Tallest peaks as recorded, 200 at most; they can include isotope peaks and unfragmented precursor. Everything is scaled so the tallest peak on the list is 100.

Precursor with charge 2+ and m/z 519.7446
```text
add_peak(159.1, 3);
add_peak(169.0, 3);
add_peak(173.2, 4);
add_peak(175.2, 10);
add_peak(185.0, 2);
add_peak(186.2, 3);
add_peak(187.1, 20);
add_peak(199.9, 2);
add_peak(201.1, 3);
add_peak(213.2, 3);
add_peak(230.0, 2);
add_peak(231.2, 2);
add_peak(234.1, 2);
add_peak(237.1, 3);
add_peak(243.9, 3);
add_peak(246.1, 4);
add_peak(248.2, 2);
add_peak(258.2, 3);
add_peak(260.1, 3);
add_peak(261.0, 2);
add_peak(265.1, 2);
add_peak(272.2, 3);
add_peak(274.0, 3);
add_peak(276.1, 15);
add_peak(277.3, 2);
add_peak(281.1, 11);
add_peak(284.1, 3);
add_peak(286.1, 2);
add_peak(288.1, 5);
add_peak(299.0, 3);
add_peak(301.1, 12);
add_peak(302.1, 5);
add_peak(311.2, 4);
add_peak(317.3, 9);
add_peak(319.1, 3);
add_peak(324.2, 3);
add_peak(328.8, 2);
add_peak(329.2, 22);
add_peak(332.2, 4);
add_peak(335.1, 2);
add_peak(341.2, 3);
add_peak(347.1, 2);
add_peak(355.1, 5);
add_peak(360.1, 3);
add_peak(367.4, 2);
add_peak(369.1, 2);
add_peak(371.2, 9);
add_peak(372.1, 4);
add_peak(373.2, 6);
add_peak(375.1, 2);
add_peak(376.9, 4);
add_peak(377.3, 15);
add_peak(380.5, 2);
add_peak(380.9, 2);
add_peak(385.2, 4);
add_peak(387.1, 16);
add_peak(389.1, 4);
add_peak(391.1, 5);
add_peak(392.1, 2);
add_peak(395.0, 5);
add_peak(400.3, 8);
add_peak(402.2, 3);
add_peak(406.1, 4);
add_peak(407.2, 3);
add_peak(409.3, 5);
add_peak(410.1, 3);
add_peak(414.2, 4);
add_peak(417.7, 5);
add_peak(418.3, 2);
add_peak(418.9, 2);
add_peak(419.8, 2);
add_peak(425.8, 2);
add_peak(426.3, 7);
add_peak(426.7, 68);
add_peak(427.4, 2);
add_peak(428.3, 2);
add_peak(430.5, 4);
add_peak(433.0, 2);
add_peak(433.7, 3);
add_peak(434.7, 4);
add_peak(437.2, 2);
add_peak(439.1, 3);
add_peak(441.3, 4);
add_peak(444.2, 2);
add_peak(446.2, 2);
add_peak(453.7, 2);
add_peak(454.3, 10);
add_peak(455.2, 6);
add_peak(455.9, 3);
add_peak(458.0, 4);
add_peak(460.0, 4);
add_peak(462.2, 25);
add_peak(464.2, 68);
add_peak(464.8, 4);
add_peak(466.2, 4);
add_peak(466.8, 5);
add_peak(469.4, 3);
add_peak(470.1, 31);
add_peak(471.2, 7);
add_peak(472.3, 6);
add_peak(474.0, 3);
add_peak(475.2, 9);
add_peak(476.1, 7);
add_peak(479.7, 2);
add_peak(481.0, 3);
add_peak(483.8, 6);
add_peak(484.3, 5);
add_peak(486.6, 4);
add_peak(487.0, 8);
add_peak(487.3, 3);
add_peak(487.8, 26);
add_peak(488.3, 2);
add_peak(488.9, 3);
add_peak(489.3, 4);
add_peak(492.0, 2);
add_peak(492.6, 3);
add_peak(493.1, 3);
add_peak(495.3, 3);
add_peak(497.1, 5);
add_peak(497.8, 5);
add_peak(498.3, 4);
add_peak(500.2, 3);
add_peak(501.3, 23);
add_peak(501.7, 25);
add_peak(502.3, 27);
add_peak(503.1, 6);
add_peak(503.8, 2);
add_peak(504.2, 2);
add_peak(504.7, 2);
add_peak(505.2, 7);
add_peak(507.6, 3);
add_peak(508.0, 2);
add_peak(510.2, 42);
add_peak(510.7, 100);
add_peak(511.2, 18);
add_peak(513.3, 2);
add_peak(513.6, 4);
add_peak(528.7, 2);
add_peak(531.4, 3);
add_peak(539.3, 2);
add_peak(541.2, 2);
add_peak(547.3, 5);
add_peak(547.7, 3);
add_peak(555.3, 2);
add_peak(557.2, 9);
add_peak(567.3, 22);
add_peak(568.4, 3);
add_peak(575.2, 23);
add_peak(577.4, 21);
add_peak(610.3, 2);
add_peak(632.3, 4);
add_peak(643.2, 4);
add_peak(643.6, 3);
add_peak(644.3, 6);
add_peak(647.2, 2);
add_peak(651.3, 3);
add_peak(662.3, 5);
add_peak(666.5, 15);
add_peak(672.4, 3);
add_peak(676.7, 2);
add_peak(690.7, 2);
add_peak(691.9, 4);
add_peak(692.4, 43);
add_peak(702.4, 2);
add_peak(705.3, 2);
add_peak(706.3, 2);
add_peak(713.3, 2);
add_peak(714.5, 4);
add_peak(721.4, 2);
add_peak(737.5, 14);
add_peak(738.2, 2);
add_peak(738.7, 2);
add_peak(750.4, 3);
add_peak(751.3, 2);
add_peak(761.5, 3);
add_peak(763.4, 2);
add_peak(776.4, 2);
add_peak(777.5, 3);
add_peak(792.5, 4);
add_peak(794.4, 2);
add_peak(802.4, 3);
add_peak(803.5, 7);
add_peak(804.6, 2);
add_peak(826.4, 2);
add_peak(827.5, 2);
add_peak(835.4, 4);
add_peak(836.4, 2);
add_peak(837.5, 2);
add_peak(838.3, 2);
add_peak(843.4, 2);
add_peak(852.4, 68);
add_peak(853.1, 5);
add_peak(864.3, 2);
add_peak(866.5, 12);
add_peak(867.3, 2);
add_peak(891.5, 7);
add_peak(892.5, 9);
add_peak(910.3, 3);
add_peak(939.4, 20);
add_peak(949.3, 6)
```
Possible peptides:
* VSC(+57.02)DLSTTR: 99%
PTMs: carbamidomethylation on C3
Elemental formula: C40H71N13O17S
Precursor mass error: -6.3 ppm
Share of listed intensity explained: 40%
Bonds covered: 8 of 8
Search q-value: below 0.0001
Taxon: Prymnesium parvum
Precursor neutral mass: 1037.475 Da
Peak assignments:
  175.2 y1
  276.1 y2
  377.3 y3
  464.2 y4
  577.4 y5
  692.4 y6
  852.4 y7
  426.7 y7²⁺
  939.4 y8
  470.1 y8²⁺
  187.1 b2
  462.2 b4
  575.2 b5
  662.3 b6
  763.4 b7
  329.2 b3-H2O
  557.2 b5-H2O
  159.1 a2
  319.1 a3
  510.7 precursor-H2O²⁺

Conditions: The specimen is from Prymnesium parvum. Sample conditions: strain: 12B1; material: lyophilized cell pellet; extract: tryptic peptides (urea/SDS lysate). Cleavage enzyme: trypsin. Which instrument and fragmentation? Orbitrap Fusion and CID. MS2 resolution: low (0.5 m/z tolerance).